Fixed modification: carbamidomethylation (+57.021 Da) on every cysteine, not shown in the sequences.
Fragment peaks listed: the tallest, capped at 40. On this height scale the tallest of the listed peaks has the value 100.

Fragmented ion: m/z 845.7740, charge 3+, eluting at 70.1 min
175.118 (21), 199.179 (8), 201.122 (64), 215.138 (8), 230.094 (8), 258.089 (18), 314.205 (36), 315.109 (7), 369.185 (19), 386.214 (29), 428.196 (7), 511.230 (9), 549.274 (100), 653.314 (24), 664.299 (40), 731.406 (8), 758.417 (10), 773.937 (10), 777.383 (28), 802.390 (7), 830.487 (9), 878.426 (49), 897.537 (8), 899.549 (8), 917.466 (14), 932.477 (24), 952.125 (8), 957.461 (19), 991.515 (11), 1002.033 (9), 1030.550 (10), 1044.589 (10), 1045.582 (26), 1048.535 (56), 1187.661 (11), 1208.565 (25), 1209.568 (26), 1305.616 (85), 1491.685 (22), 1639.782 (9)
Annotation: y1 175.118, b2 201.122, LT internal 215.138, PC-CO internal 230.094, PC internal 258.089, b3 314.205, PCG internal 315.109, y3-NH3 369.185, y3 386.214, PCGL internal 428.196, y4 549.274, y11++ 653.314, y5 664.299, y6 777.383, y7 878.426, b8 897.537, y8 991.515, y9 1048.535, y10 1208.565, y10 isotope 1209.568, y11 1305.616, y12 1491.685
ID: TVIVQDKIFWPCGLTIDYPNR (confident)
Mods: only the fixed ones
Elemental formula: C117H179N29O32S
Monoisotopic mass: 2534.2992 Da
Precursor error: +0.4 ppm
Protein match: Low-density lipoprotein receptor-related protein 2 (LRP2, P98164)
Observed mass: 2534.300 Da
Stretches of unproven order: T1-V2, V4-I8, P19-N20

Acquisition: Organism: Homo sapiens. Recorded for this sample: material: urine; method: MStern blot, Q Exactive, 75 min gradient, DDA. Protease: trypsin. The fragmentation method was HCD.